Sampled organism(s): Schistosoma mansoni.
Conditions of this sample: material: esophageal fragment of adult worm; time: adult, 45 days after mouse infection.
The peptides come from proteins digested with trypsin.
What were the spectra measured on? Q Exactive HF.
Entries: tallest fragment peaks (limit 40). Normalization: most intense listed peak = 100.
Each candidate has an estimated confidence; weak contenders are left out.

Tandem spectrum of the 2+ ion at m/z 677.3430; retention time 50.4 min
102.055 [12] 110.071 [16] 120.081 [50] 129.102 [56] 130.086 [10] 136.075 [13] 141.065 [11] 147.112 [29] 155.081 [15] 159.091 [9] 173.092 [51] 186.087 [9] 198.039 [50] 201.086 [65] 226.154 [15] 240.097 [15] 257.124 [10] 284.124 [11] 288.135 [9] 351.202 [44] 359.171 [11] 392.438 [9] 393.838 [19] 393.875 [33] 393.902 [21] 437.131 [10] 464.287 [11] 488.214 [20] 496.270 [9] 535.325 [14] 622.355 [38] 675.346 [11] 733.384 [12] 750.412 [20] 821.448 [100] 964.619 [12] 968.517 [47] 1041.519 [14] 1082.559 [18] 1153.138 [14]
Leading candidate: AEANFAQSAIGFK
Assignment confidence: 0.99
PTMs: none | Chemical formula: C61H92N16O19 | Theoretical neutral mass: 1352.6725 Da | Error: -0.8 ppm | Bond coverage: 10 of 12 | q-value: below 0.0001 | Measured neutral mass: 1352.671 Da | Order not shown by the fragments: A1-E2, G11-F12
Ion assignments:
102.055 [12][Imm-E] 110.071 [16][unknown] 120.081 [50][Imm-F] 129.102 [56][y1-H2O] 130.086 [10][y1-NH3] 136.075 [13][unknown] 141.065 [11][unknown] 147.112 [29][y1] 155.081 [15][unknown] 159.091 [9][unknown] 173.092 [51][a2] 186.087 [9][internal AN] 198.039 [50][unknown] 201.086 [65][b2] 226.154 [15][unknown] 240.097 [15][unknown] 257.124 [10][unknown] 284.124 [11][unknown] 288.135 [9][unknown] 351.202 [44][y3] 359.171 [11][unknown] 392.438 [9][unknown] 393.838 [19][unknown] 393.875 [33][unknown] 393.902 [21][unknown] 437.131 [10][unknown] 464.287 [11][y4] 488.214 [20][unknown] 496.270 [9][unknown] 535.325 [14][y5] 622.355 [38][y6] 675.346 [11][unknown] 733.384 [12][y7-NH3] 750.412 [20][y7] 821.448 [100][y8] 964.619 [12][unknown] 968.517 [47][y9] 1041.519 [14][unknown] 1082.559 [18][y10] 1153.138 [14][unknown]